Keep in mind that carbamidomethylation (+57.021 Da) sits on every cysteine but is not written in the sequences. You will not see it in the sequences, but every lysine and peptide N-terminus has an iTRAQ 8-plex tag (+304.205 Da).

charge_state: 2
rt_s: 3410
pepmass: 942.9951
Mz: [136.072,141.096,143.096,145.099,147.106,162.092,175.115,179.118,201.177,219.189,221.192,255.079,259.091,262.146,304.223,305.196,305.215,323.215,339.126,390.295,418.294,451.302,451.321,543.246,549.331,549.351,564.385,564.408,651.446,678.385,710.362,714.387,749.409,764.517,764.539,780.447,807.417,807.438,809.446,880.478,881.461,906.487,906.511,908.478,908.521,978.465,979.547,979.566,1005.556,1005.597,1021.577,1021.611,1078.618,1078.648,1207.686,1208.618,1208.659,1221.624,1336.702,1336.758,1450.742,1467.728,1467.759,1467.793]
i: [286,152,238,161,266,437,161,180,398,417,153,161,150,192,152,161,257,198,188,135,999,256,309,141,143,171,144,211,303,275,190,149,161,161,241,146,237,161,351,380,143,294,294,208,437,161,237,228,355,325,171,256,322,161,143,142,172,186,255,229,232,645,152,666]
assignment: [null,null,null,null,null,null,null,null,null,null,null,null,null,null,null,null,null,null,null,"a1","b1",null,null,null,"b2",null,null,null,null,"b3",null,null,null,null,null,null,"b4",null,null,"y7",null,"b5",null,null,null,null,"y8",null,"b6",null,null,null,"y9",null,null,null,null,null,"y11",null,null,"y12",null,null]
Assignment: LMEEVVPFFQSVR, probability 99%
Modifications: only the fixed ones; Chemical formula: C80[13C]7H137N20[15N]O23S; Calculated monoisotopic mass: 1884.0122 Da; Matched intensity: 27%; Organism: Arachis hypogaea; Precursor neutral mass: 1883.976 Da

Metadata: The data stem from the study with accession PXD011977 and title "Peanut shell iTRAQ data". Source species: Arachis hypogaea. Sample details: run type: fraction series; material: shell; extract: high-pH reversed-phase peptide fraction; itraq channels: mixed treatment conditions. Enzymatic digestion was performed using trypsin. The experiment used TripleTOF 5600 as its mass spectrometer.